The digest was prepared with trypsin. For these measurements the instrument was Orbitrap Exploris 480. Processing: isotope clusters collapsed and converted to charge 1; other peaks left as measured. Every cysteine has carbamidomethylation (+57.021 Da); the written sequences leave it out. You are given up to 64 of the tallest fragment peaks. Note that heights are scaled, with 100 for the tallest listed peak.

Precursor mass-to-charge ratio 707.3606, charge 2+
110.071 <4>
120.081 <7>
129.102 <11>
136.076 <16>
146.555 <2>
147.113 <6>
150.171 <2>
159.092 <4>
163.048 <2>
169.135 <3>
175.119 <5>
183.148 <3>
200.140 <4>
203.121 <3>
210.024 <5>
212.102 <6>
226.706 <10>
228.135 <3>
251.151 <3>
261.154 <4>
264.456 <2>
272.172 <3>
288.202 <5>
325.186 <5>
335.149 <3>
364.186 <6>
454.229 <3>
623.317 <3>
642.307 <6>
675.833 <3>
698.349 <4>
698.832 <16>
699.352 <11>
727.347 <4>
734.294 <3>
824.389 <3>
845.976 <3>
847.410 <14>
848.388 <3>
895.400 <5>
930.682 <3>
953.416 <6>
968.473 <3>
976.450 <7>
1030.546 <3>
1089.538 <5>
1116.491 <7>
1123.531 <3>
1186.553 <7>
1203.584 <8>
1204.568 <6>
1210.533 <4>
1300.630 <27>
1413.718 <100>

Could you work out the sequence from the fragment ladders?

Precursor m/z 707.3606, charge 2+, neutral mass 1412.707 Da.

y series from the C-terminal end, starting value H2O + H+ (19.018):
y1 147.113: +128.095 = K
y2 261.154: +114.041 = N
y ion 847.410: +586.256 = an unassigned stretch
y ion 976.450: +129.040 = E
y ion 1089.538: +113.088 = L/I
y ion 1203.584: +114.046 = N
y ion 1300.630: +97.046 = P
Last y -> MH+ (whole peptide): 113.08 = L/I

b ladder, starting at 1.007 for a proton, read from the N-terminus:
b ion 325.186: +324.179 = an unassigned stretch
b ion 727.347: +402.161 = an unassigned stretch
b ion 968.473: +241.126 = tentatively L/I + Q, order unknown

The complement of y 847.410 lies 160.04 from b 727.347: C(+57.02)
The complement of y 261.154 lies 185.09 from b 968.473: tentatively A + N, or G + Q, order unknown

The steps fix LPNLEC<241.126><185.09>NK, where a mass stands for residues that they leave open. I and L are not distinguished.

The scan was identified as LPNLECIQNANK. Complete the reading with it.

The gap of 241.126 is IQ, calculated 241.143.
The gap of 185.09 is NA, calculated 185.080.
Peptide mass: 1412.708 Da (calculated).

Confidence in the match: 0.99
Annotated peaks: y1-H2O = 129.102; y1 = 147.113; a2 = 183.148; y2 = 261.154; b3 = 325.186; int(PNLE) = 454.229; y11-NH3^2 = 642.307; p-H2O^2 = 698.349; a6 = 699.352; b6 = 727.347; y7 = 847.410; b8 = 968.473; y8 = 976.450; y9 = 1089.538; y10-NH3 = 1186.553; y10 = 1203.584; y11 = 1300.630; p = 1413.718